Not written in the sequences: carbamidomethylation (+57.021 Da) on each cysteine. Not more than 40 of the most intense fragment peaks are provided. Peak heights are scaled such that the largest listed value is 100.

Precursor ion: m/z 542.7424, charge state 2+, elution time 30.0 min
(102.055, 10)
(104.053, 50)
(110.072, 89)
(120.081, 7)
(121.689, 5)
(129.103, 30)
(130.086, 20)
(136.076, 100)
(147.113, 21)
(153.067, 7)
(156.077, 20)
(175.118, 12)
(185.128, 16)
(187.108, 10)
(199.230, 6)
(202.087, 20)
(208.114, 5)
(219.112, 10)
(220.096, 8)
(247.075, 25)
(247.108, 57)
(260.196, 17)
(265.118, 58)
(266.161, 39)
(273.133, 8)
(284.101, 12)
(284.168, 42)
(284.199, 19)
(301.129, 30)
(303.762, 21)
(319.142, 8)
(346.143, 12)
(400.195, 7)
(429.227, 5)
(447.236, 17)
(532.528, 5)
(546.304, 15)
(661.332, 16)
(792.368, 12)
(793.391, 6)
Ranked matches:
1. EYMDVYHK - 99%
Modifications: none
Theoretical neutral mass: 1083.4695 Da
Share of listed intensity explained: 65%
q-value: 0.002
Taxon: Drosophila melanogaster
Neutral mass: 1083.470 Da
Fragment annotation:
147.113 → y1
447.236 → y3
546.304 → y4
661.332 → y5
792.368 → y6
129.103 → y1-H2O
130.086 → y1-NH3
266.161 → y2-H2O
429.227 → y3-H2O
102.055 → a1
265.118 → a2
247.075 → MD internal
273.133 → YH-CO internal
301.129 → YH internal
346.143 → MDV internal
400.195 → VYH internal
104.053 → Imm-M
110.072 → Imm-H
136.076 → Imm-Y

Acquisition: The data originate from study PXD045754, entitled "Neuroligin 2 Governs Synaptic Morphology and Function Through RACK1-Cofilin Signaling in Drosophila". The sample analysed here came from Drosophila melanogaster. Digestion enzyme: trypsin. Run on Q Exactive, fragmented with HCD.